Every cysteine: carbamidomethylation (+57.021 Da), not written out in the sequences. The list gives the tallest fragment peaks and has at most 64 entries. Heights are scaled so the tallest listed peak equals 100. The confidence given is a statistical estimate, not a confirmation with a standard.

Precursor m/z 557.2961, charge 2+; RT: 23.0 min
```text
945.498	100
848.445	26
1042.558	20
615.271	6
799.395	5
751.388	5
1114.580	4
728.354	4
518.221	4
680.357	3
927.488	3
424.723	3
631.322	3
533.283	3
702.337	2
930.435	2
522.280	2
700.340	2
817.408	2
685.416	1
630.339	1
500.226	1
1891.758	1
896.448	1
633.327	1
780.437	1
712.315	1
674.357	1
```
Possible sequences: {"APPPAFSDIAK": "99%"}
Modifications: none; Molecular formula: C52H80N12O15; Monoisotopic mass: 1112.5866 Da; Precursor error: -8.0 ppm; Bond coverage: 7 of 10; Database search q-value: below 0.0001; Protein: Mitochondrial outer membrane protein porin (PDIGIT_LOCUS11759, A0A9W4XNQ1); Protein's organism: Periconia digitata; Neutral mass: 1112.578 Da
Fragment assignments:
945.50,y9
848.45,y8
1042.56,y10
615.27,int. PPAFSD
751.39,y7
518.22,int. PAFSD
680.36,y6
927.49,y9-H2O
424.72,y8(2+)
533.28,y5
896.45,b9

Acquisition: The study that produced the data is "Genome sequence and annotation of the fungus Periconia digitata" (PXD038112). The specimen is from Periconia digitata. Recorded for this sample: strain: Y3 (CNCM I-4278); material: mycelium. The sample was digested using trypsin. Acquisition instrument: timsTOF Pro.